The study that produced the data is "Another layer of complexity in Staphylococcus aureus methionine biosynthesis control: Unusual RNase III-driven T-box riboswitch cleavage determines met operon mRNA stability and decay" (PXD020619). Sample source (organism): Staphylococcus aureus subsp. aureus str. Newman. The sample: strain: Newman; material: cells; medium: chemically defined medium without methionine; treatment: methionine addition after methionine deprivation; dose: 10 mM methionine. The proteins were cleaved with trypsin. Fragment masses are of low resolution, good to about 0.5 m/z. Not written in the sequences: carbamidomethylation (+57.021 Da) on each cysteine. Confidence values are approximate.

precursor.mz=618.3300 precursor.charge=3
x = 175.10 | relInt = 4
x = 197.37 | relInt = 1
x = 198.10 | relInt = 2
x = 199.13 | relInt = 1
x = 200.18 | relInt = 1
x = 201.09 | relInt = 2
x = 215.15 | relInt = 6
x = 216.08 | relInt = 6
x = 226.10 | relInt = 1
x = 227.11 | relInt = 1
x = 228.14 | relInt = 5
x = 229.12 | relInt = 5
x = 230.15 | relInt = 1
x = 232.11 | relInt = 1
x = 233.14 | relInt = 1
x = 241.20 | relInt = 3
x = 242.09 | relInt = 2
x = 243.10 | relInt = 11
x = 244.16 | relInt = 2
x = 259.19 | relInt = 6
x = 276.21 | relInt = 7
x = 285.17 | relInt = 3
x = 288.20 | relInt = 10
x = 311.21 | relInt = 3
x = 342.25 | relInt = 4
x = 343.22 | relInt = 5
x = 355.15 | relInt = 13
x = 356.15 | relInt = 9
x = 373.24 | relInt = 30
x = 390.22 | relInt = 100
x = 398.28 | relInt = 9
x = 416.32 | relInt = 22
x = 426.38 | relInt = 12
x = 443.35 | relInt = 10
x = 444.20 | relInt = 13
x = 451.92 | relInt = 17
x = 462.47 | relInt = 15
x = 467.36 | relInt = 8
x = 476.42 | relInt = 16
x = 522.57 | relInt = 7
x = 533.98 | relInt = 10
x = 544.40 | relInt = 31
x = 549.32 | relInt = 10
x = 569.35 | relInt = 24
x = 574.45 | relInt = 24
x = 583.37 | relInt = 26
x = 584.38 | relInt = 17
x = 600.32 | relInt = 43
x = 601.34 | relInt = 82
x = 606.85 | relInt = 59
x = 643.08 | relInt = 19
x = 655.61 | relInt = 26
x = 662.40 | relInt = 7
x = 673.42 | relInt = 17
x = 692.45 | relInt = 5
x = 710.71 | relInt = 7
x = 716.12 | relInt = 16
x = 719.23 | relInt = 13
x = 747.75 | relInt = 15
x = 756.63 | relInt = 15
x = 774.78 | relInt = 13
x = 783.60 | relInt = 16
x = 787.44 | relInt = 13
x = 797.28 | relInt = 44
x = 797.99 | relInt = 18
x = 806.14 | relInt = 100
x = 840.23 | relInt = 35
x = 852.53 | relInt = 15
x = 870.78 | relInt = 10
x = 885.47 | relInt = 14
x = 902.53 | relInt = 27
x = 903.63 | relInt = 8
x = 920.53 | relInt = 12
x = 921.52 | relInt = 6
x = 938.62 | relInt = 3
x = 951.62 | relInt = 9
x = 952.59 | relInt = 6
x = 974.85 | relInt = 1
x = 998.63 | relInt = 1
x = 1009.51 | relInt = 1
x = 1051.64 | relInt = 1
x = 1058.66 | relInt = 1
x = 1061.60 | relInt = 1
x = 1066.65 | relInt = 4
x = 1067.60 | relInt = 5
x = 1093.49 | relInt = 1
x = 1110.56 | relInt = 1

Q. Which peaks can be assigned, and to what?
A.
806.14 → y14++
840.23 → b15++
544.40 → y4
902.53 → y7
655.61 → b12++
569.35 → b5
416.32 → y3
643.08 → y11++
673.42 → y5
451.92 → y7++
476.42 → b9++
783.60 → b14++
852.53 → b8
756.63 → y13++
885.47 → y7-NH3
787.44 → y6
243.10 → b2
870.78 → y15++
533.98 → b10++
288.20 → y2
398.28 → y3-H2O or b7++
951.62 → b9
467.36 → b9-H2O++
903.63 → y7 iso1
215.15 → a2
952.59 → b9 iso1
692.45 → y12++
1066.65 → b10
175.10 → y1
342.25 → b3
285.17 → b5++

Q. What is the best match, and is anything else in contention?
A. LEVKVPEGVDNEQQIR
Estimated probability: 99%
Could also be: none in contention

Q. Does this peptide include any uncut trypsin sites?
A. The number of missed sites is 1: after K4.

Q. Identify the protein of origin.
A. Chaperone protein DnaJ (dnaJ, A6QHC2), residues 221 to 236.

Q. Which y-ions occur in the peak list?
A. y1, y2, y3, y4, y5, y6, y7, y11, y12, y13, y14 and y15.

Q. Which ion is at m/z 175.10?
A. Identity of m/z 175.10: y1 - the last residue (R), charge 1+.